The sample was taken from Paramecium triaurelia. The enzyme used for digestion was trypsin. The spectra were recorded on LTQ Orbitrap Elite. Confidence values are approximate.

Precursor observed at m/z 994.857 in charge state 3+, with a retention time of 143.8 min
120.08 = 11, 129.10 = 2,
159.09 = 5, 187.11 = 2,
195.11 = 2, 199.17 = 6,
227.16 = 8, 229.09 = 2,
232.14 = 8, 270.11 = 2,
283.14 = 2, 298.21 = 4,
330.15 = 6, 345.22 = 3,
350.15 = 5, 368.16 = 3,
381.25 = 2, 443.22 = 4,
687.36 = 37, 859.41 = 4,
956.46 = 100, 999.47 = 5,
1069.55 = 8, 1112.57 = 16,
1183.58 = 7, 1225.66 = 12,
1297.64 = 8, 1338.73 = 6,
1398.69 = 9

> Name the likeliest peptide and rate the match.
LLATWQEQAAILFVTNNLPGDPNMLGR
Certainty: 0.99
Could also be: none

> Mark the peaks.
159.09  W immonium
232.14  y2
270.11  PGD internal
298.21  b3
345.22  y3
381.25  b4-H2O
443.22  TNNL internal
687.36  y6
859.41  y8
956.46  y9
1069.55  y10
1112.57  b10
1183.58  y11
1225.66  b11
1297.64  y12
1338.73  b12
1398.69  y13

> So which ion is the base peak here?
That peak, m/z 956.46, is y9: the last 9 residues (PGDPNMLGR), charge 1+.

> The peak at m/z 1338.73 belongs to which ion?
That's b12 at m/z 1338.73, in other words the first 12 residues (LLATWQEQAAIL), charge 1+.